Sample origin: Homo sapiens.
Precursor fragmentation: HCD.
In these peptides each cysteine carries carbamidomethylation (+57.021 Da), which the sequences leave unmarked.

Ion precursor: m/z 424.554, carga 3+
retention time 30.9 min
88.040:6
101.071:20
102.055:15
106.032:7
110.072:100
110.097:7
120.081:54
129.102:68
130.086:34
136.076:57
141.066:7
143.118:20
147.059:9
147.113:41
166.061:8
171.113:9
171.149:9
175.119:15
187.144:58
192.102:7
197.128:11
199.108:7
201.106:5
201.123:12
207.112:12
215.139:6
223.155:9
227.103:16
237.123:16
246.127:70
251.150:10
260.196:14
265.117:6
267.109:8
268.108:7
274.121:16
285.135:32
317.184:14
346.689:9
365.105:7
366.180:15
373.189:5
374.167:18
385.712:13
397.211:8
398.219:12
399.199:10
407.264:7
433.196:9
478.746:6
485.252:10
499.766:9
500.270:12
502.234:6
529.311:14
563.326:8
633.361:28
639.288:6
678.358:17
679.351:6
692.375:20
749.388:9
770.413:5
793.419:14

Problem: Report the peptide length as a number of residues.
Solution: The peptide is 10 residues long.

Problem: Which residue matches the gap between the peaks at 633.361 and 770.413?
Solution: Subtraction gives 137.052, which matches the residue mass of histidine (H) (137.059).

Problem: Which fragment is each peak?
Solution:
147.113 y1 +K
260.196 y2 +L
407.264 y3 +F
633.361 y5 +PE
317.184 y5 2+
770.413 y6 +H
385.712 y6 2+
499.766 y8 2+ +VE
274.121 b2 +(carb)-MV
373.189 b3 +V
502.234 b4 +E
639.288 b5 +H
433.196 b7 2+ +PE
129.102 y1-H2O
130.086 y1-NH3
147.059 a1
246.127 a2
102.055 imm(E)
110.072 imm(H)
120.081 imm(F)

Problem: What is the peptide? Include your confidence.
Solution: (carb)-MVVEHPEFLK
Estimated confidence: firm

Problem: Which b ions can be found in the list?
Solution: b2, b3, b4, b5 and b7.

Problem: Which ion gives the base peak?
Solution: The ion observed at m/z 110.072 is imm(H). It represents the immonium ion of histidine.

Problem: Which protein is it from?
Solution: Gelsolin (GSN, P06396), residues 52 to 61.